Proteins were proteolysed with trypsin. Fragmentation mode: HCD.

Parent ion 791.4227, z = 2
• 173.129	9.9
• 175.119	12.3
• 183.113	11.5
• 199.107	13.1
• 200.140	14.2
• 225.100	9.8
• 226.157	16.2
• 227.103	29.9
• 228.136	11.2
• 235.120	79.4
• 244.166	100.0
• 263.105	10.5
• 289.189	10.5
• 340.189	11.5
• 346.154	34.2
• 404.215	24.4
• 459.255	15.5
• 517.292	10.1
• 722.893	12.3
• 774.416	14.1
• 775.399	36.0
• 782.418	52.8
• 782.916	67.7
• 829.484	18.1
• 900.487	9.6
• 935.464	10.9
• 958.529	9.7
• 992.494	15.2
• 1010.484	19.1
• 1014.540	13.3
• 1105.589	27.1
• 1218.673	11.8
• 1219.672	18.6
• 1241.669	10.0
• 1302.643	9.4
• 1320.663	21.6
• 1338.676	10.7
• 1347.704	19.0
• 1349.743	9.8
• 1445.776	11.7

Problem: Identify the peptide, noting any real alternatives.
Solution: HPEIFESLGISQPK, very strong, 99%

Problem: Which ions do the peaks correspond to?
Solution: 244.17 is y2, 459.26 is y4, 829.48 is y8, 958.53 is y9, 1105.59 is y10, 1218.67 is y11, 1347.70 is y12, 722.89 is y13++, 235.12 is b2, 1010.48 is b9, 1338.68 is b12, 226.16 is y2-H2O, 346.15 is b3-H2O, 935.46 is b8-H2O, 992.49 is b9-H2O, 1320.66 is b12-H2O, 782.42 is p-H2O++, 782.92 is p-NH3++, 199.11 is internal-PE-CO, 227.10 is internal-PE, 340.19 is internal-PEI

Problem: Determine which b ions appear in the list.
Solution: b2, b9 and b12.